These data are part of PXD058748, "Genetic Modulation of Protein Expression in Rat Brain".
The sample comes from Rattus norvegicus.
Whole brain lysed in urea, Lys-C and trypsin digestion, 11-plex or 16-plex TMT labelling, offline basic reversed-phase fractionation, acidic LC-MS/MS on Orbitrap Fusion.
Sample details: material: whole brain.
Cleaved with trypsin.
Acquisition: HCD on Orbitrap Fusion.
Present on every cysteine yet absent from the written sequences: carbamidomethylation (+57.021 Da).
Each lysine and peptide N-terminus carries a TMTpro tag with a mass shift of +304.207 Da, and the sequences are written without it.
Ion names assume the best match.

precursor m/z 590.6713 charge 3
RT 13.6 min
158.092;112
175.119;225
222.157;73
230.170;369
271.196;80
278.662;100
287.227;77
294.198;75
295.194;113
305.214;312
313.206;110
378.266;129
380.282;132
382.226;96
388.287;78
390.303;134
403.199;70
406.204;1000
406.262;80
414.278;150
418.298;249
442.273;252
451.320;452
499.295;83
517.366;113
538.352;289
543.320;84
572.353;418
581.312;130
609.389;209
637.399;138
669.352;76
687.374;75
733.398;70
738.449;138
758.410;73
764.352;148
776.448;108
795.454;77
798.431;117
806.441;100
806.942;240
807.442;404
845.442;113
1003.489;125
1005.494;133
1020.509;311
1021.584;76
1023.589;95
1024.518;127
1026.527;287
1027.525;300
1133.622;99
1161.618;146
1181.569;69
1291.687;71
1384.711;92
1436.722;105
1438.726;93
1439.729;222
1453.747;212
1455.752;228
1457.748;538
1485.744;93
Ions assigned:
451.320 → y1
538.352 → y2
609.389 → y3
795.454 → y5
1161.618 → b8
581.312 → b8++
687.374 → b3-NH3
758.410 → b4-NH3
845.442 → b5-NH3
1133.622 → a8
305.214 → cleaved tag
Peptide: NREASLGEASK, probability 0.90
Mods: only the fixed ones
Precursor mass error: -0.4 ppm
Share of listed intensity explained: 18%
Bond coverage: 4 of 10
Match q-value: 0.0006
Protein: Spectrin beta chain (Sptbn1, A6JQC5)
Organism: Rattus norvegicus
Neutral mass: 1768.992 Da
Residues whose order the peaks leave open: N1-L6, G7-E8